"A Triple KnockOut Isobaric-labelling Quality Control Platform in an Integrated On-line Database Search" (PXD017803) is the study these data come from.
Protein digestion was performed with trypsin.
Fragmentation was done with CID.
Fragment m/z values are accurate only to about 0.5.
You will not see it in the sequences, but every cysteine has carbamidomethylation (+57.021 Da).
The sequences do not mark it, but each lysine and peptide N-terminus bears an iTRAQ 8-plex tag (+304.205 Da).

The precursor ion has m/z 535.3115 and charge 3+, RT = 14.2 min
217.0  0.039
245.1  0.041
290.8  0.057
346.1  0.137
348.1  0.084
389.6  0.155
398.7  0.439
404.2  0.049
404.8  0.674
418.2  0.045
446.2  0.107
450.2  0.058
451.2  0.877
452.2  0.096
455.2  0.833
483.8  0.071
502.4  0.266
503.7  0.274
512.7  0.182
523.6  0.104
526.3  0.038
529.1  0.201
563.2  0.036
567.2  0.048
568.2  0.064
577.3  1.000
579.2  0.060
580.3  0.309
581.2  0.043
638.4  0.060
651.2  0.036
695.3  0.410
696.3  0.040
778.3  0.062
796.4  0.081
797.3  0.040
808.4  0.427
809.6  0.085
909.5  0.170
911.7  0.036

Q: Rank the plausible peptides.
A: YVAGITDEK (0.99)

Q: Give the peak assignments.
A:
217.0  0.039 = unknown
245.1  0.041 = unknown
290.8  0.057 = y2++
346.1  0.137 = unknown
348.1  0.084 = b4++ or y3++
389.6  0.155 = y4-H2O++
398.7  0.439 = y4++
404.2  0.049 = unknown
404.8  0.674 = b5++
418.2  0.045 = unknown
446.2  0.107 = b6-H2O++ or y5-H2O++
450.2  0.058 = unknown
451.2  0.877 = y1
452.2  0.096 = y1 iso1
455.2  0.833 = y5++ or b6++
483.8  0.071 = y6++
502.4  0.266 = unknown
503.7  0.274 = b7-H2O++
512.7  0.182 = b7++
523.6  0.104 = unknown
526.3  0.038 = unknown
529.1  0.201 = unknown
563.2  0.036 = y2-NH3
567.2  0.048 = b2
568.2  0.064 = unknown
577.3  1.000 = b8++
579.2  0.060 = unknown
580.3  0.309 = y2
581.2  0.043 = y2 iso1
638.4  0.060 = b3
651.2  0.036 = unknown
695.3  0.410 = y3 or b4
696.3  0.040 = unknown
778.3  0.062 = unknown
796.4  0.081 = y4
797.3  0.040 = y4 iso1
808.4  0.427 = b5
809.6  0.085 = b5 iso1
909.5  0.170 = y5 or b6
911.7  0.036 = unknown

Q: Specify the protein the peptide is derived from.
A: Farnesyl pyrophosphate synthase (ERG20, P08524), residues 212 to 220.